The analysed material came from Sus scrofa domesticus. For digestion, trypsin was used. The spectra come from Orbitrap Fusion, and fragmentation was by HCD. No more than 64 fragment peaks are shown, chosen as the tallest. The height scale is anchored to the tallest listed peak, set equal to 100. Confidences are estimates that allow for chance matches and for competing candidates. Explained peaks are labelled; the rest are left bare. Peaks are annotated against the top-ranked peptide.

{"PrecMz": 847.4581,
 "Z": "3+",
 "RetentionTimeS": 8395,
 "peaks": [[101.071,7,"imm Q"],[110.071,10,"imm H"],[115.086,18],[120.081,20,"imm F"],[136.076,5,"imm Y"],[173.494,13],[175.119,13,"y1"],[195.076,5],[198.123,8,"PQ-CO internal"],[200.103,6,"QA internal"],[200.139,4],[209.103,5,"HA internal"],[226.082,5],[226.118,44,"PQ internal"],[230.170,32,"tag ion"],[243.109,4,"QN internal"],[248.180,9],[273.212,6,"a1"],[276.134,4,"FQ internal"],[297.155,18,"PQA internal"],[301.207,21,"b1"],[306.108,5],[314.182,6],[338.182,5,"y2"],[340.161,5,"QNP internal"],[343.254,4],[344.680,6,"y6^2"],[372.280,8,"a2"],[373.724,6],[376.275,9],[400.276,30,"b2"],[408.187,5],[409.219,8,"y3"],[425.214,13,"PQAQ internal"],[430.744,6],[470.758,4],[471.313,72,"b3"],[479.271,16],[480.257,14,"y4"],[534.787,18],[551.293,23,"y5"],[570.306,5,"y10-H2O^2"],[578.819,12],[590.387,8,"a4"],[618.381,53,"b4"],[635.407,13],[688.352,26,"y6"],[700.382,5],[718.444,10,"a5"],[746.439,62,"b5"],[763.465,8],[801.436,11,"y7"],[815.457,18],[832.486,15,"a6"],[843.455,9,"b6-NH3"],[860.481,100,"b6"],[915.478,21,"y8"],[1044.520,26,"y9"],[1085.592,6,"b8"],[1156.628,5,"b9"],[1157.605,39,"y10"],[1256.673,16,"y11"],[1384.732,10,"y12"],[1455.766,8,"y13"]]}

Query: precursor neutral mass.
Take the m/z, subtract 1.00728, multiply what remains by 3, and you get 2539.352 Da.

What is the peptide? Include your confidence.
[TMT6plex]-AVAFQNPQAQVLENLHAAAYR (prob. 99%)